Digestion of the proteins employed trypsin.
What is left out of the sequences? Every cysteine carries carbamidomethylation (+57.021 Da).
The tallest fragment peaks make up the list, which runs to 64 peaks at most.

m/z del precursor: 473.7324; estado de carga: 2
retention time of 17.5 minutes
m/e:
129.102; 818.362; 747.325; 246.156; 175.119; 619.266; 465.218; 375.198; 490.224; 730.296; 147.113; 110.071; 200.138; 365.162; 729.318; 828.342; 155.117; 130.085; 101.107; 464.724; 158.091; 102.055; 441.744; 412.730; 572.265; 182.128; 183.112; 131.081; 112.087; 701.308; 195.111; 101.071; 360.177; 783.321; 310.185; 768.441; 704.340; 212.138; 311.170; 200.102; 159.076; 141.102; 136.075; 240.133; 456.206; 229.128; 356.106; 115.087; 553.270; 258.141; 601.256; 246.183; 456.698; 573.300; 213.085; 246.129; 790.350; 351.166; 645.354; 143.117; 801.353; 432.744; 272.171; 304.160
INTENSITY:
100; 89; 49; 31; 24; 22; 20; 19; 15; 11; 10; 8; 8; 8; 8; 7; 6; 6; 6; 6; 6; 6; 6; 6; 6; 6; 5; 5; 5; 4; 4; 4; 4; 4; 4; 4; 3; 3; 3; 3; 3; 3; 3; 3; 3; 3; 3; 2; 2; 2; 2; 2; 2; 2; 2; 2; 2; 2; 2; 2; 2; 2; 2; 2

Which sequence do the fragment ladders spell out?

In neutral form, the 2+ precursor at m/z 473.7324 has a mass of 945.450 Da.

From a start of water plus a proton (19.018), the y ions read from the C-terminal end:
y1 175.119: +156.101 = R
y2 246.156: +71.037 = A
y3 375.198: +129.042 = E
y4 490.224: +115.026 = D
y5 619.266: +129.042 = E
y6 747.325: +128.059 = Q
y7 818.362: +71.037 = A
From the final y ion to the full peptide (MH+): 128.10 = K

b ladder as read from the N-terminus, with a proton (1.007) as the base:
b2 200.138: +199.131 = maybe A + K; order not shown
b(n) 572.265: +372.127 = an open gap
b(n) 701.308: +129.043 = E
Beyond the last b ion, up to the whole peptide (MH+, less water): 227.14 = maybe A + R, or L/I + N, or Q + V; order not shown

The peptide in the match is KAQEDEAR, at 945.452 Da by calculation.

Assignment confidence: near certain
What each peak is: 175.119 [y(1)]; 246.156 [y(2)]; 375.198 [y(3)]; 490.224 [y(4)]; 619.266 [y(5)]; 747.325 [y(6)]; 818.362 [y(7)]; 200.138 [b(2)]; 572.265 [b(5)]; 701.308 [b(6)]; 158.091 [y(1)-NH3]; 601.256 [y(5)-H2O]; 729.318 [y(6)-H2O]; 730.296 [y(6)-NH3]; 365.162 [y(6)-H2O^2]; 182.128 [b(2)-H2O]; 183.112 [b(2)-NH3]; 310.185 [b(3)-H2O]; 311.170 [b(3)-NH3]; 101.107 [a(1)]; 464.724 [precursor-H2O^2]; 465.218 [precursor-NH3^2]; 200.102 [internal AQ]; 101.071 [imm. Q]; 102.055 [imm. E]; 112.087 [imm. R-NH3]